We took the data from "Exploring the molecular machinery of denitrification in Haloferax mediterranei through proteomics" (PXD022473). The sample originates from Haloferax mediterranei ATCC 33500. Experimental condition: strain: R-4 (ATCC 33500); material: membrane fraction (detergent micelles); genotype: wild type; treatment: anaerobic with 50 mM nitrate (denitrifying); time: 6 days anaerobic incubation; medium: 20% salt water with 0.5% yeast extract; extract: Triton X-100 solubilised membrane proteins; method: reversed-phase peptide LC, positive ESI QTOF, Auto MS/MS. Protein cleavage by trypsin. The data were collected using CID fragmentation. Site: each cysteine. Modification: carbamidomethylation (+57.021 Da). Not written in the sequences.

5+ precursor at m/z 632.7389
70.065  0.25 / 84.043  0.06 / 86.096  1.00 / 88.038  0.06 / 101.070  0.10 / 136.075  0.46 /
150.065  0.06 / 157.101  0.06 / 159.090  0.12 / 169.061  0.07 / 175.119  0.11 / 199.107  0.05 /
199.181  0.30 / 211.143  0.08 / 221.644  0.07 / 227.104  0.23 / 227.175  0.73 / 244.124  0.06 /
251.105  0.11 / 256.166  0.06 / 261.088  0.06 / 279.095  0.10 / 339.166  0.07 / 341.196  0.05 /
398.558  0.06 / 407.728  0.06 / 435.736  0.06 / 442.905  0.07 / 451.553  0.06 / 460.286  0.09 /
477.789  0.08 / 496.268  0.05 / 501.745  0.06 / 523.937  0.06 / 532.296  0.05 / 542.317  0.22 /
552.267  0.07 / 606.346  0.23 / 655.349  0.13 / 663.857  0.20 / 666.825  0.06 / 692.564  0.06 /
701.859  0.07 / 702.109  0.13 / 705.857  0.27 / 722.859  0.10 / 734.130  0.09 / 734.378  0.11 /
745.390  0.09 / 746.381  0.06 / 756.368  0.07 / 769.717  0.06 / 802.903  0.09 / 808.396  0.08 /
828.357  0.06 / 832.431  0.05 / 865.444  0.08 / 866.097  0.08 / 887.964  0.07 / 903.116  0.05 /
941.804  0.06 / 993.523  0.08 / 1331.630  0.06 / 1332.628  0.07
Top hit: ILLPETWQGHPLGLDYDQERPQIATLR
Probability correct: 0.90
PTMs: none
Calculated monoisotopic mass: 3158.6513 Da
Mass error: +2.2 ppm
Explained intensity: 63%
Cleavages seen: 11 of 26
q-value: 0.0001
From protein: NADH dehydrogenase, subunit CD (Ubiquinone) (nuoCD, I3R386)
Protein's organism: Haloferax mediterranei
Neutral mass: 3158.658 Da
Stretches of unproven order: L3-E5, T6-L12, G13-L14, R20-I23, A24-L26
Peak assignments: 70.065: Imm-P; 86.096: Imm-L/I; 88.038: Imm-D; 101.070: Imm-Q; 136.075: Imm-Y; 159.090: Imm-W; 175.119: y1; 199.107: int(PE-CO); 199.181: a2; 211.143: int(LP); 221.644: y4-H2O++; 227.104: int(PE); 227.175: b2; 279.095: int(DY); 442.905: y11+++; 460.286: y4; 477.789: y8++; 542.317: y9++; 606.346: y10++; 655.349: y11-NH3++; 663.857: y11++; 745.390: y12++; 802.903: y13++; 865.444: y22+++; 887.964: y15++